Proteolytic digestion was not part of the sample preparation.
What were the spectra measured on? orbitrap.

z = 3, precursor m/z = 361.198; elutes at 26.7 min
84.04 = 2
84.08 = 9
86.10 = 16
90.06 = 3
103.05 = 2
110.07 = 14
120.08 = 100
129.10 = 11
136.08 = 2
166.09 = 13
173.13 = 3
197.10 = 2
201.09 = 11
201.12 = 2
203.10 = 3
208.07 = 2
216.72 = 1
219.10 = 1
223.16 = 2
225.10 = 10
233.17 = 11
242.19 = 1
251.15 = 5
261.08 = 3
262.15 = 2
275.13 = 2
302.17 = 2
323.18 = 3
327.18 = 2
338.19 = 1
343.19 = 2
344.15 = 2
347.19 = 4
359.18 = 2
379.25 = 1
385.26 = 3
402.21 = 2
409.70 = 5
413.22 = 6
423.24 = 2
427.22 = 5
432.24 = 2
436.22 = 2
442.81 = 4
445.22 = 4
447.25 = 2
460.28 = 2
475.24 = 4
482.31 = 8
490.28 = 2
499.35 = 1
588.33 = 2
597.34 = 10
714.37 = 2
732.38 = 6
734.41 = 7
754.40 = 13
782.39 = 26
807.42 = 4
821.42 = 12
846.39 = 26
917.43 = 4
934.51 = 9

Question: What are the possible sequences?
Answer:
#1 FLSHHLKEA | almost certain, 99%

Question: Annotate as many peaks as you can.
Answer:
mz,ion
90.06,y1
219.10,y2
347.19,y3
460.28,y4
597.34,y5
734.41,y6
821.42,y7
934.51,y8
201.09,y2-H2O
359.18,y6-NH3^2+
402.21,y7-H2O^2+
423.24,b7-H2O^2+
233.17,a2
173.13,int(LS-CO)
197.10,int(SH-CO)
201.12,int(LS)
223.16,int(HL-CO)
225.10,int(SH)
242.19,int(LK)
251.15,int(HL)
275.13,int(HH)
338.19,int(LSH)
379.25,int(HLK)
475.24,int(LSHH)
84.04,imm E-H2O
84.08,imm K-NH3
86.10,imm L/I
110.07,imm H
120.08,imm F

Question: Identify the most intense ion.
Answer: Peak at m/z 120.08, assigned imm F: the immonium ion of phenylalanine.

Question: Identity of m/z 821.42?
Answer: m/z 821.42 is assigned as y7, that is, the last 7 residues (SHHLKEA), charge 1+.

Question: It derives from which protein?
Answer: Insulin receptor substrate 2 (IRS2, Q9Y4H2), residues 1325 to 1333.

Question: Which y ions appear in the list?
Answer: y1, y2, y3, y4, y5, y6, y7 and y8.